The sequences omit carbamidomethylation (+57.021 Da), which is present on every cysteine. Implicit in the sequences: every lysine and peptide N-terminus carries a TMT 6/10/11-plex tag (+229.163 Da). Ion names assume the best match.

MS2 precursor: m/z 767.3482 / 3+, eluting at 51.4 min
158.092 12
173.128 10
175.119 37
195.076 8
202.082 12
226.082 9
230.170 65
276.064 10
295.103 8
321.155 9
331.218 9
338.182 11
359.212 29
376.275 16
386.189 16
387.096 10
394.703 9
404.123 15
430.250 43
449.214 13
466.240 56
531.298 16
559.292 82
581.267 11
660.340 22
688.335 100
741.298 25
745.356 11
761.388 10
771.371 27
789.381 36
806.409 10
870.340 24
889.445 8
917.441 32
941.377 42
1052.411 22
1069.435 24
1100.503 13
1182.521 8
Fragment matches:
158.092	y1-NH3
175.119	y1
202.082	int(NS)
230.170	intact tag
276.064	int(CD)
321.155	y2-NH3
331.218	a1
338.182	y2
359.212	b1
404.123	int(CDQ)
430.250	b2
449.214	y3-NH3
466.240	y3
531.298	a3
559.292	b3
581.267	y4
660.340	a4
688.335	b4
741.298	y5
761.388	a5
771.371	b5-H2O
789.381	b5
870.340	y6
889.445	a6
917.441	b6
941.377	y7
1052.411	y8-NH3
1069.435	y8
1100.503	b8-H2O
1182.521	y9
Assignment: EAEETQNSLQAECDQYR
Conf.: firm, 99%
Alternative assignments: nothing close
Modifications: only the fixed ones
Monoisotopic mass: 2299.0226 Da
Precursor mass error: +0.1 ppm
Backbone bonds with an ion: 15 of 16
Protein: Ribosome-binding protein 1 (Rrbp1, Q99PL5)
Location: 1315-1331
Taxon: Mus musculus
Order not shown by the fragments: N7-S8

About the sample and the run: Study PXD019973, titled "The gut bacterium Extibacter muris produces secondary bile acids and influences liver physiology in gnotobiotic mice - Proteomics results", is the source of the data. The sample is from Mus musculus. Conditions of this sample: material: liver. Protease: trypsin. The instrument used was Q Exactive HF.